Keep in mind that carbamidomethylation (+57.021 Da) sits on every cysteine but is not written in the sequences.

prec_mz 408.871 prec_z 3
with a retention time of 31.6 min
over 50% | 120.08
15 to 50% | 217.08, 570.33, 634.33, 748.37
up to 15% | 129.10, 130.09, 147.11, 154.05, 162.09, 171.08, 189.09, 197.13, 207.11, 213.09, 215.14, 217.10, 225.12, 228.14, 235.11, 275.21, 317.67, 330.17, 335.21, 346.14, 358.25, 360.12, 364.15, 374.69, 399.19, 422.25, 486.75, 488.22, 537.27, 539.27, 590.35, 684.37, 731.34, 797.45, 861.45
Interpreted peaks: y1 +K (147.11), y2 +K (275.21), y3 +M[Oxidation] (422.25), y4 +D (537.27), y5 +P (634.33), y5²⁺ (317.67), y6 +N (748.37), y6²⁺ (374.69), y7 +I (861.45), y9²⁺ +SE (539.27), b2 +FS (235.11), b3 +E (364.15), y1-H2O (129.10), y1-NH3 (130.09), y3-CH4SO (358.25), y5-CH4SO (570.33), y6-CH4SO (684.37), y6-NH3 (731.34), y7-CH4SO (797.45), y8-H2O²⁺ (486.75), b2-H2O (217.10), b3-H2O (346.14), a2 (207.11), int. SE-CO (189.09), int. PD (213.09), int. SE (217.08), int. IN (228.14), int. SEI (330.17), int. PDM[Oxidation] (360.12), int. PDM[Oxidation]K (488.22), immonium F (120.08)
Candidates, best first:
- FSEINPDM[Oxidation]KK, firm
Formula: C53H85N13O18S; Theoretical neutral mass: 1223.5856 Da; Bonds covered: 9 of 9

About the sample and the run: Source organism: Homo sapiens. Peptides were generated by digestion with trypsin. Fragmented by HCD.